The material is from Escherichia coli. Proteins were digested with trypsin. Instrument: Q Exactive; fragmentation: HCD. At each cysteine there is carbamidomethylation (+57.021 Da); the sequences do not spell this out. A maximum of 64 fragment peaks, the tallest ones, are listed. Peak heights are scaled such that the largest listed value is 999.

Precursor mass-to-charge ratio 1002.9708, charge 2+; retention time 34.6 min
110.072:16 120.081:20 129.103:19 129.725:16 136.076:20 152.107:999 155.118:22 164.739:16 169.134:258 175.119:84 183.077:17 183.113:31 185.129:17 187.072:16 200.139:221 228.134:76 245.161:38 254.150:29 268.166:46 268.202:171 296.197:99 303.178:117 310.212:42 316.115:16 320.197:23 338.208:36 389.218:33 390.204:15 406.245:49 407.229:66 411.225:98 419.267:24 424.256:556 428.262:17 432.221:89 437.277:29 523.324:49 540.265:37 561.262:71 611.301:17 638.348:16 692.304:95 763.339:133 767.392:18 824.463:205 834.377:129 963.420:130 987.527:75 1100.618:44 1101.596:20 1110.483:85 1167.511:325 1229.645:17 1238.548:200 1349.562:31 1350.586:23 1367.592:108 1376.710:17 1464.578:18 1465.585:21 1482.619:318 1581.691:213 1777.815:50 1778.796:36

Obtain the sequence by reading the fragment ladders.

The precursor m/z of 1002.9708 at charge 2+ translates to a neutral mass of 2003.927 Da.

For the y series, read from the C-terminus and start from water plus a proton (19.018):
y1 175.119: +156.101 = R
y2 303.178: +128.059 = Q
y3 432.221: +129.043 = E
y4 561.262: +129.041 = E
y5 692.304: +131.042 = M
y6 763.339: +71.035 = A
y7 834.377: +71.038 = A
y8 963.420: +129.043 = E
y9 1110.483: +147.063 = F
y10 1167.511: +57.028 = G
y11 1238.548: +71.037 = A
y12 1367.592: +129.044 = E
y13 1482.619: +115.027 = D
y14 1581.691: +99.072 = V
y? 1777.815: +196.124 = a gap consistent with P + V
What is left from the last y ion to MH+: 227.12 = a gap consistent with A + R, or L/I + N, or Q + V

In the b series, reading runs from the N-terminus and begins at a proton (1.007):
b2 228.134: +227.127 = a gap consistent with A + R, or L/I + N, or Q + V
b? 424.256: +196.122 = a gap consistent with P + V
b? 523.324: +99.068 = V
b? 638.348: +115.024 = D
b? 767.392: +129.044 = E

So far the sequence reads [gap 227.127][gap 196.122]VDEAGFEAAMEEQR, with masses in place of the unread parts.

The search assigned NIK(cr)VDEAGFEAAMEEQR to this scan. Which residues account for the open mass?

NI accounts for the 227.127 gap (calc. 227.127).
K(cr) accounts for the 196.122 gap (calc. 196.121).
Total: 2003.926 Da calculated, 2003.927 Da from the precursor.

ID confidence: 99%
Marked peaks: 120.081 imm(F), 175.119 y1, 200.139 a2, 228.134 b2, 268.202 K(cr)V-28 internal, 296.197 K(cr)V internal, 303.178 y2, 310.212 IK(cr) internal, 316.115 DEA internal, 406.245 b3-18, 407.229 b3-17, 411.225 K(cr)VD internal, 424.256 b3, 432.221 y3, 523.324 b4, 540.265 K(cr)VDE internal, 561.262 y4, 638.348 b5, 692.304 y5, 763.339 y6, 767.392 b6, 834.377 y7, 963.420 y8, 1110.483 y9, 1167.511 y10, 1238.548 y11, 1367.592 y12, 1465.585 y13-17, 1482.619 y13, 1581.691 y14, 1777.815 y15